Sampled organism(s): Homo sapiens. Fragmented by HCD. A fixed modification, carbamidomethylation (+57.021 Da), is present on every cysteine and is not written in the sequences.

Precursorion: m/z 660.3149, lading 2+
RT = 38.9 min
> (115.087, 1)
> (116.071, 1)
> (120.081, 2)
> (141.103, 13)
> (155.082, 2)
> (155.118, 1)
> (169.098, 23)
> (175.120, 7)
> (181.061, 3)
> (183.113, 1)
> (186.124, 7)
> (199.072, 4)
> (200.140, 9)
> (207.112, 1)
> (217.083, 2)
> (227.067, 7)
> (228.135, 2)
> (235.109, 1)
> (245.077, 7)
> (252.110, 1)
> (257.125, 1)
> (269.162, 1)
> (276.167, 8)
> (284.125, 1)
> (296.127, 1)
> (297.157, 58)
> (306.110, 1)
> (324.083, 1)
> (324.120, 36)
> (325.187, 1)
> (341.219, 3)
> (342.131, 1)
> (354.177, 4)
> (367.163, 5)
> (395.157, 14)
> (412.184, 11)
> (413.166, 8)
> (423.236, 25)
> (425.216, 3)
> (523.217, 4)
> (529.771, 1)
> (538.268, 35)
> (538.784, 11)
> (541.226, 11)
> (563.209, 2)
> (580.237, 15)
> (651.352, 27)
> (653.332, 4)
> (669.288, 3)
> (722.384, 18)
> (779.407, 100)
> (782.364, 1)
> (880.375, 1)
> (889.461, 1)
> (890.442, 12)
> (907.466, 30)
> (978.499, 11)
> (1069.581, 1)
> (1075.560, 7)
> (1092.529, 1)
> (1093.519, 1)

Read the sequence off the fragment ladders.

The precursor ion (m/z 660.3149, charge 2+) has a neutral mass of 1318.615 Da.

Stepping through the y ions from the C-terminus, beginning from water plus a proton (19.018):
y1 175.120: +156.102 = R
y2 276.167: +101.047 = T
y3 423.236: +147.069 = F
y4 538.268: +115.032 = D
y5 651.352: +113.084 = L/I
y6 722.384: +71.032 = A
y7 779.407: +57.023 = G
y8 907.466: +128.059 = Q
y9 978.499: +71.033 = A
y10 1075.560: +97.061 = P
How far from the last y ion to MH+? 244.06 = perhaps D + E (order unknown)

Stepping through the b ions from the N-terminus, beginning from a proton (1.007):
b2 245.077: +244.070 = perhaps D + E, or M(+15.99) + P (order unknown)
b3 342.131: +97.054 = P
b4 413.166: +71.035 = A
b5 541.226: +128.060 = Q
b? 669.288: +128.062 = perhaps Q, or A + G (order unknown)
b? 782.364: +113.076 = L/I

These singly charged ions give only part of the sequence: <244.070>PAQGALDFTR. L = Leu or Ile.

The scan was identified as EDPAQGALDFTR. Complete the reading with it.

ED accounts for the 244.070 gap (calc. 244.070).
Peptide mass: 1318.615 Da (calculated).

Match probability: 99%
Fragment matches: y1 (175.120) | y2 (276.167) | y3 (423.236) | y4 (538.268) | y5 (651.352) | y6 (722.384) | y7 (779.407) | y8 (907.466) | y9 (978.499) | y10 (1075.560) | b2 (245.077) | b3 (342.131) | b4 (413.166) | b5 (541.226) | b7 (669.288) | b8 (782.364) | y8-H2O (889.461) | y8-NH3 (890.442) | y10-NH3^2 (529.771) | b2-H2O (227.067) | b3-H2O (324.120) | b4-H2O (395.157) | b5-H2O (523.217) | b6-H2O (580.237) | b9-NH3 (880.375) | a2 (217.083) | internal-PA-CO (141.103) | internal-PA (169.098) | internal-AQG (257.125) | internal-DPA (284.125) | internal-PAQ (297.157) | internal-PAQG (354.177) | internal-DPAQ (412.184) | internal-PAQGA (425.216) | imm F (120.081)